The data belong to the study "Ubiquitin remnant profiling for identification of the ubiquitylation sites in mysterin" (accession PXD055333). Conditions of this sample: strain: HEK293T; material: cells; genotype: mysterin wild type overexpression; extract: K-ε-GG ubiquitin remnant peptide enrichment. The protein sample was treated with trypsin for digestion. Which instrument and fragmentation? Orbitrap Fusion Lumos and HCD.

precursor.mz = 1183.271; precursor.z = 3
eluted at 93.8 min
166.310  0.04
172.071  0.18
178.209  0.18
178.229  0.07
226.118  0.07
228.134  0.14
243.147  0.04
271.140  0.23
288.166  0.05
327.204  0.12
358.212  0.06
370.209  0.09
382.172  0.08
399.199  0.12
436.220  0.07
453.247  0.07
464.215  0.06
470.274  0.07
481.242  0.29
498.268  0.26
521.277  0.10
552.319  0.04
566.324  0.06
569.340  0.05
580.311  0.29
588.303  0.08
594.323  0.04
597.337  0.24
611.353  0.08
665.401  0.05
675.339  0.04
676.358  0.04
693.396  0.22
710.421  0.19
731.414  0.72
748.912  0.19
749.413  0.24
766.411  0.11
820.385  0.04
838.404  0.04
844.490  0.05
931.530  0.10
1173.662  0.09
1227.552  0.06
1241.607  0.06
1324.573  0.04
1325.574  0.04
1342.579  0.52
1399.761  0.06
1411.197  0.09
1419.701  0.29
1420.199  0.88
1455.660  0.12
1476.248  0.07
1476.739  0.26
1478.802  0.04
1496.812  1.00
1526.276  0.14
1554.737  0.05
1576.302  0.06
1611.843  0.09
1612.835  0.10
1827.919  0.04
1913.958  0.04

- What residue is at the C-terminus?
  The residue is lysine (K).

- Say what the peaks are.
  521.277 [y4]; 731.414 [y6]; 844.490 [y7]; 931.530 [y8]; 1173.662 [y9]; 1399.761 [y11]; 1496.812 [y12]; 748.912 [y12++]; 1611.843 [y13]; 1913.958 [y16]; 1419.701 [y24++]; 1476.248 [y25++]; 172.071 [b2]; 271.140 [b3]; 399.199 [b4]; 498.268 [b5]; 597.337 [b6]; 710.421 [b7]; 1478.802 [y12-H2O]; 1411.197 [y24-NH3++]; 382.172 [b4-NH3]; 481.242 [b5-NH3]; 580.311 [b6-NH3]; 693.396 [b7-NH3]; 243.147 [a3]; 470.274 [a5]; 569.340 [a6]; 228.134 [int(VQ)]; 327.204 [int(VQV)]; 358.212 [int(IPF)]; 588.303 [int(PFLTE)]; 675.339 [int(PFLTES)]; 766.411 [int(PPEK(+114.04)SI)]; 749.413 [y12++ iso1]; 1420.199 [y24++ iso1]; 1612.835 [y13 iso1]

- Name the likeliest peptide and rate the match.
  GNVQVVIPFLTESYSSSQDPPEK(+114.04)SIPIC(+57.02)TLK
Assignment confidence: high, 98%

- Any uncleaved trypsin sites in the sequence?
  No missed cleavages.

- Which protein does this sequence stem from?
  Ubiquitin-like modifier-activating enzyme 1 (UBA1, P22314), residues 605 to 635.